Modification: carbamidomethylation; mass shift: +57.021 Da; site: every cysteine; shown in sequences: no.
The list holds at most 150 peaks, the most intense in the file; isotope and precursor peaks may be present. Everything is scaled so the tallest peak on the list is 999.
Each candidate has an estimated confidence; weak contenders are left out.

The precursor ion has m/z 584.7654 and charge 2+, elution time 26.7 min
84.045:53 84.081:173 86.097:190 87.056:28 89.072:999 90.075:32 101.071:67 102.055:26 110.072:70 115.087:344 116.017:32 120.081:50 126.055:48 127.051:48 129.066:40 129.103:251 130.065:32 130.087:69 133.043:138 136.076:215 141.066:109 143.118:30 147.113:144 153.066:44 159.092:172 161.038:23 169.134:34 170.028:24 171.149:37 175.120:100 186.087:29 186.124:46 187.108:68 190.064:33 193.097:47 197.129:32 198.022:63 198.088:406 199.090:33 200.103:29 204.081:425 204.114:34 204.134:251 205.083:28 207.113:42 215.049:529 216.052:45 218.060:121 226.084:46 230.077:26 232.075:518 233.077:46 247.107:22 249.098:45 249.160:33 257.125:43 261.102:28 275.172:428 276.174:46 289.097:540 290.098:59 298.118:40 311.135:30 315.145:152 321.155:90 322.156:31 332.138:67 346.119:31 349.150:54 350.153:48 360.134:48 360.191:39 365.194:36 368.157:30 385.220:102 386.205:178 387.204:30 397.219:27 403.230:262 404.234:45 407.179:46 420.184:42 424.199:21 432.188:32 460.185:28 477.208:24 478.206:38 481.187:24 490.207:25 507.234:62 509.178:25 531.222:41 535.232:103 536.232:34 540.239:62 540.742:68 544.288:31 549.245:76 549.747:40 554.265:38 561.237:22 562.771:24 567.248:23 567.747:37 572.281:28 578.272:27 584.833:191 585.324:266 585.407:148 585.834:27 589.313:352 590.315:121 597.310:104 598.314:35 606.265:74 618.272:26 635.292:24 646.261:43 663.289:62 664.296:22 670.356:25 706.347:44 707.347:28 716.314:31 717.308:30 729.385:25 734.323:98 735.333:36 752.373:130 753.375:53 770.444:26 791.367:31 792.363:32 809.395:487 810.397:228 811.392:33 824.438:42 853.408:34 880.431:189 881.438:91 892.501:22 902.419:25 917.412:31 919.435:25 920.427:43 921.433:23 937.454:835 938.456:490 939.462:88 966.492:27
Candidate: ACGAGYWQAGK
Probability correct: 99%
Mods: only the fixed ones; Molecular formula: C51H73N15O15S; Share of listed intensity explained: 57%; Residues whose order the peaks leave open: none
Fragment ions:
84.045 → Q-NH3 immonium
84.081 → K-NH3 immonium
101.071 → Q immonium
129.066 → GA internal
129.103 → y1-H2O
130.087 → y1-NH3
133.043 → C(cam) immonium
136.076 → Y immonium
147.113 → y1
159.092 → W immonium
186.087 → GAG internal
186.124 → y2-H2O
187.108 → y2-NH3
190.064 → CG-CO internal
200.103 → QA internal
204.081 → a2
204.134 → y2
205.083 → a2 isotope
218.060 → CG internal
232.075 → b2
233.077 → b2 isotope
257.125 → QAG internal
261.102 → a3
275.172 → y3
276.174 → y3 isotope
289.097 → b3
290.098 → b3 isotope
315.145 → WQ internal
322.156 → YW-CO internal
332.138 → a4
346.119 → CGAG internal
349.150 → GAGY internal
350.153 → YW internal
360.134 → b4
385.220 → y4-H2O
386.205 → y4-NH3
403.230 → y4
404.234 → y4 isotope
478.206 → YWQ internal
535.232 → GYWQ internal
536.232 → GYWQ internal isotope
549.245 → y10++
549.747 → y10++ isotope
572.281 → y5-NH3
589.313 → y5
590.315 → y5 isotope
752.373 → y6
753.375 → y6 isotope
792.363 → y7-NH3
809.395 → y7
810.397 → y7 isotope
880.431 → y8
881.438 → y8 isotope
920.427 → y9-NH3
921.433 → y9-NH3 isotope
937.454 → y9
938.456 → y9 isotope
939.462 → y9 2nd isotope

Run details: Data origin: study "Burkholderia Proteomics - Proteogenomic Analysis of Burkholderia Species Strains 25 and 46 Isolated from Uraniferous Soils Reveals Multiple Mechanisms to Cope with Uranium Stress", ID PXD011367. The sample was prepared from Burkholderia sp. H5.7(2011). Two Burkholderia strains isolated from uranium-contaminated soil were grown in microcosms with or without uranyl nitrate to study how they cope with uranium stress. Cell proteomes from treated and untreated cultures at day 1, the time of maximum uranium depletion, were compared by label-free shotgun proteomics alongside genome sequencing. Sample details: strain: SRS-46; genome: SAMN08567954; material: cells; treatment: untreated (no uranium); dose: 0 µM uranium; time: 1 day; medium: 4 M medium with 0.04% yeast extract. Digest: trypsin. Which instrument? Q Exactive.